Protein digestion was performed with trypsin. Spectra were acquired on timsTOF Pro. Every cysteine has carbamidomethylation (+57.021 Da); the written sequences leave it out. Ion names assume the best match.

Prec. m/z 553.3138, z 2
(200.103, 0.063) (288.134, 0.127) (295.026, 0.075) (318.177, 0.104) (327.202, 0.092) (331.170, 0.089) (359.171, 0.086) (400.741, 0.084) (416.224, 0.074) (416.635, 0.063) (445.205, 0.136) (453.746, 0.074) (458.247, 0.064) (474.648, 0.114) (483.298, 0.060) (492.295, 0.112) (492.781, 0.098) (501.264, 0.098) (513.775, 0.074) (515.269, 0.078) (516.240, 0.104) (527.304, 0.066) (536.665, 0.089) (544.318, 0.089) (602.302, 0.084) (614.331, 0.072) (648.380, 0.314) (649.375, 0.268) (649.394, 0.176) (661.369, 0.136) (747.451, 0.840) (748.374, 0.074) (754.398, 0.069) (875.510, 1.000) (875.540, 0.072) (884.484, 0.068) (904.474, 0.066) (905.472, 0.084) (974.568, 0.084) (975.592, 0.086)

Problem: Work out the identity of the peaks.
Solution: 492.30 = y4; 648.38 = y6; 747.45 = y7; 875.51 = y9; 974.57 = y10; 288.13 = b3; 359.17 = b4; 458.25 = b5; 515.27 = b6; 614.33 = b7; 544.32 = prec-H2O(2+); 327.20 = VGAV internal

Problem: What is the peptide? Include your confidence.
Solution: MVGAVGVFAVR - secure, 99%

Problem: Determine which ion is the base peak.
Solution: The peak at m/z 875.510 is the ion y9, which here means the last 9 residues (GAVGVFAVR), charge 1+.

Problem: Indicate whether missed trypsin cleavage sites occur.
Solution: No.

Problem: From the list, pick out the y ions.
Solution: y4, y6, y7, y9 and y10.

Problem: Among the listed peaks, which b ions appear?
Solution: b3, b4, b5, b6 and b7.